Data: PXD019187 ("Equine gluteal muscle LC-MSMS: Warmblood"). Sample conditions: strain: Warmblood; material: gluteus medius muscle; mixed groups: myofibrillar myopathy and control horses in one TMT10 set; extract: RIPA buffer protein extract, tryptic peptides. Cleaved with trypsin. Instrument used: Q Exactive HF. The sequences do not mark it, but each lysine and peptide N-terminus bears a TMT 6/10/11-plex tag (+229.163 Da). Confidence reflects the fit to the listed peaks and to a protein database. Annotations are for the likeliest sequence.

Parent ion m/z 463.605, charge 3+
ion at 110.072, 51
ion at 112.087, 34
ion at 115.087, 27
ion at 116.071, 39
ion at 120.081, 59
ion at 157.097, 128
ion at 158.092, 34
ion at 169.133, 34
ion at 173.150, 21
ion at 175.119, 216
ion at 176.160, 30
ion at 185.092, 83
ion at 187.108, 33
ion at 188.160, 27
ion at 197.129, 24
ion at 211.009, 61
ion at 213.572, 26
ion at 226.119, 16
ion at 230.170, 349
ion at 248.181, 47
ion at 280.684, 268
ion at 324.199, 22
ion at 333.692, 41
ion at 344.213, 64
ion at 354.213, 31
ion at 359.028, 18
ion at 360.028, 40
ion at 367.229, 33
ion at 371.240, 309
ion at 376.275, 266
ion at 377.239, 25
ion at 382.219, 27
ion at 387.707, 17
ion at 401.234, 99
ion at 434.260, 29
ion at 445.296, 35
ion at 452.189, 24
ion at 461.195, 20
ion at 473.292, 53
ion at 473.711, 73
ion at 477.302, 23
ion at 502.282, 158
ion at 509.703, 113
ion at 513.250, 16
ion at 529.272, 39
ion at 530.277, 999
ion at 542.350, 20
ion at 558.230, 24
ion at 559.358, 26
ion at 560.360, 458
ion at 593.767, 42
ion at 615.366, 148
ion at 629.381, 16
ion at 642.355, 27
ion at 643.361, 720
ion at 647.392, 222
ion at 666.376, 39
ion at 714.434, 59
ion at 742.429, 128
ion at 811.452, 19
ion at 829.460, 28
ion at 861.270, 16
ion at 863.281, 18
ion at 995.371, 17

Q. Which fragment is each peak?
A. y(1) = 376.275 | y(3) = 560.360 | y(3) 2+ = 280.684 | y(4) = 647.392 | y(4) 2+ = 324.199 | b(1) = 344.213 | b(2) = 401.234 | b(3) = 530.277 | b(4) = 643.361 | b(5) = 742.429 | b(6) = 829.460 | y(2)-H2O = 445.296 | y(3)-H2O = 542.350 | y(4)-H2O = 629.381 | b(3)-NH3 = 513.250 | b(6)-H2O = 811.452 | a(3) = 502.282 | a(4) = 615.366 | a(5) = 714.434 | SP-CO internal = 157.097 | SP internal = 185.092 | VS internal = 187.108 | cleaved tag = 230.170

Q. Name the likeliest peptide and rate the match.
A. NGELVSPSK (prob. 99%)

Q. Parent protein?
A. Myomesin-1 (MYOM1, A0A9L0SLX0), residues 455 to 463.